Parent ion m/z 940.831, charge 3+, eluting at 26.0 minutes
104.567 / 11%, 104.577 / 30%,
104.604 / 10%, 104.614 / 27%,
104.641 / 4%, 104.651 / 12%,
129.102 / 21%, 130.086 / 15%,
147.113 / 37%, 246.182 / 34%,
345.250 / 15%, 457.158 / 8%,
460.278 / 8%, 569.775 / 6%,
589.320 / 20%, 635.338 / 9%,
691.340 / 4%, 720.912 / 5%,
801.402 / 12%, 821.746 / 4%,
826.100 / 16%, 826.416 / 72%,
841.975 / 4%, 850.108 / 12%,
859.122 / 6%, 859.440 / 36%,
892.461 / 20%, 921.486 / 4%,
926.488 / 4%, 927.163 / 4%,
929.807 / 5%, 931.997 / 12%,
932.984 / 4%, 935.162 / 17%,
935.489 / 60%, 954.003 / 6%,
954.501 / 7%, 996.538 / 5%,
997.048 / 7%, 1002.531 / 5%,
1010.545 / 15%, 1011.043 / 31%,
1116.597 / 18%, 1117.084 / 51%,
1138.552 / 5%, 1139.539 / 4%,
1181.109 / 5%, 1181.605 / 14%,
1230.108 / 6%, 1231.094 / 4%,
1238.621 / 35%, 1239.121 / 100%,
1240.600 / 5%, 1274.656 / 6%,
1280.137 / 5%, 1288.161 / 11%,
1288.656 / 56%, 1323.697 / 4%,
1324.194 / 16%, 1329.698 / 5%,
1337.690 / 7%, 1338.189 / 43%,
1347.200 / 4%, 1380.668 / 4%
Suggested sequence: RNHLNPNYELEKLREIPDEDVVK
Confidence: high
Explained intensity: 46% | Cleavages seen: 10 of 22 | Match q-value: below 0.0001 | Taxon: Methanococcus maripaludis
Assigned peaks:
1239.121 → b20 2+ isotope
147.113 → y1
1238.621 → b20 2+
246.182 → y2
1011.043 → b16 2+ isotope
129.102 → y1-H2O
589.320 → y5
1116.597 → b18 2+
935.162 → precursor-NH3 3+
1324.194 → y22-NH3 2+
130.086 → y1-NH3
1010.545 → b16 2+
345.250 → y3
801.402 → y7
1288.161 → b21 2+
635.338 → b5
457.158 → PDED internal
460.278 → y4
954.501 → b15 2+ isotope
1337.690 → b22 2+
569.775 → b9 2+
954.003 → b15 2+
1230.108 → b20-NH3 2+
720.912 → y12 2+
1138.552 → b9
1181.109 → b19 2+
1323.697 → y22-H2O 2+
841.975 → y14 2+
1380.668 → b11

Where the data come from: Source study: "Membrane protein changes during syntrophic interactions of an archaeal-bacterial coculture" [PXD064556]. The study's record names Nitratidesulfovibrio vulgaris str. Hildenborough and Methanococcus maripaludis S2. The proteins were cleaved with trypsin. Mass spectrometer: Orbitrap Exploris 480. Fragmentation method: HCD.